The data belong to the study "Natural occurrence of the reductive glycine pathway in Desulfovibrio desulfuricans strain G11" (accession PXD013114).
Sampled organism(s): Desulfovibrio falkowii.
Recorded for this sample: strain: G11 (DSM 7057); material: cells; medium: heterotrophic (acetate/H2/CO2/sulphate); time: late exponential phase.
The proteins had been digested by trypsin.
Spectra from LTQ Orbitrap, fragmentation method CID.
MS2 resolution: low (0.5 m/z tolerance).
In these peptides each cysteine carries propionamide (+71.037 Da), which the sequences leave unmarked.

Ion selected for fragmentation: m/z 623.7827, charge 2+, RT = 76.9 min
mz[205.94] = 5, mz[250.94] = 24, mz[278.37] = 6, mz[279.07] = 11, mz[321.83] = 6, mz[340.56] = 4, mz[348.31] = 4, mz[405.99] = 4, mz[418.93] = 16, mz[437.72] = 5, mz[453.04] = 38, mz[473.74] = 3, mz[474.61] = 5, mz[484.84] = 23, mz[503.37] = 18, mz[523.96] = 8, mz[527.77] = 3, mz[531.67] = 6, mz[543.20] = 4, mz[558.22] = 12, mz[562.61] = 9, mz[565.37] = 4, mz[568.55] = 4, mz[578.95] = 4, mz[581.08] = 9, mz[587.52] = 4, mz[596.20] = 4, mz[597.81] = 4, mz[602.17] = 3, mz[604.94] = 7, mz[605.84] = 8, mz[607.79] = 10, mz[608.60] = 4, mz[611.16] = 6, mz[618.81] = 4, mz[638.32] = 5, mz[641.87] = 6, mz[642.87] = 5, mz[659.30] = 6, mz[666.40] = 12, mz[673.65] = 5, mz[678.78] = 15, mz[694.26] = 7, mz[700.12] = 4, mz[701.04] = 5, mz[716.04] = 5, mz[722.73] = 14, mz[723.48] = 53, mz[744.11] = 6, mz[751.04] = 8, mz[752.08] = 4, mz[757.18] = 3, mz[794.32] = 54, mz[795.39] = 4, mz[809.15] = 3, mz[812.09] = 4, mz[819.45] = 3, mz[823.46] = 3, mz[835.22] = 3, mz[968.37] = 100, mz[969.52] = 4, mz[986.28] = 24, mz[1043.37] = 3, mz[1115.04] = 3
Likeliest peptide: MFCAGYLEGGK
ID confidence: 0.99
Formula: C55H83N13O16S2 | Monoisotopic mass: 1245.5522 Da | Explained intensity: 61% | Organism: Bos taurus | Measured neutral mass: 1245.551 Da | Termini: one end was not made by the enzyme | Residues the ladder does not order: L7-E8, G10-K11
Explained peaks:
250.94 a2
279.07 b2
453.04 b3
484.84 y9++
503.37 y5
523.96 b4
558.22 y10++
581.08 b5
666.40 y6
723.48 y7
744.11 b6
794.32 y8
795.39 y8 isotope
968.37 y9
969.52 y9 isotope
986.28 b8
1043.37 b9